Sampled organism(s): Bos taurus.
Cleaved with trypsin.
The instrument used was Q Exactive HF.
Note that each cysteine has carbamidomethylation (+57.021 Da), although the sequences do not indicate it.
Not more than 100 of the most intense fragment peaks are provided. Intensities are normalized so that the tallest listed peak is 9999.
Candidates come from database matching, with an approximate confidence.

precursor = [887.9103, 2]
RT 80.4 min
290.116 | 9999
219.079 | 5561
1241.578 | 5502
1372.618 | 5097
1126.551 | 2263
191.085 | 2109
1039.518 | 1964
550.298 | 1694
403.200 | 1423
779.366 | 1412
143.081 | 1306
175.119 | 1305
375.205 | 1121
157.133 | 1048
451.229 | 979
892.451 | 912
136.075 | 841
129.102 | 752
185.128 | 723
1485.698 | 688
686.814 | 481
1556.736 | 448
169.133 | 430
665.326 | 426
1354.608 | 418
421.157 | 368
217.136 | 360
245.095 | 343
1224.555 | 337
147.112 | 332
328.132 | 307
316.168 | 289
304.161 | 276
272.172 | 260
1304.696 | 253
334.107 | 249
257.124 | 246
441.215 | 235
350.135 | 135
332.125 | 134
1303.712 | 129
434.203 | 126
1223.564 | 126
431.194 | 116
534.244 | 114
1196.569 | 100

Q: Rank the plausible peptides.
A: AMSIMN[Deamidated]SFVNDLFER
Certainty: 99%
Other possibilities: none

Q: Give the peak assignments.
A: 290.116 b3, 219.079 int(MS), 1241.578 y10, 1372.618 y11, 1126.551 y9, 191.085 int(MS-CO), 1039.518 y8, 403.200 b4, 175.119 y1, 375.205 a4, 451.229 y3, 892.451 y7, 1485.698 y12, 686.814 y11++, 1354.608 y11-H2O, 1224.555 y10-NH3, 304.161 y2, 334.107 int(MN[Deamidated]S), 350.135 int(N[Deamidated]SF), 332.125 int(N[Deamidated]SF-H2O), 434.203 y3-NH3, 1223.564 y10-H2O, 534.244 b5

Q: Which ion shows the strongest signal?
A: Peak at m/z 290.116, assigned b3: the first 3 residues (AMS), charge 1+.

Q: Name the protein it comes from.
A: Histone H2B (H2BK1, F1N5F3), residues 55 to 69 (other genes whose proteins hold it: 1).

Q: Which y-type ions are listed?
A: y1, y2, y3, y7, y8, y9, y10, y11 and y12.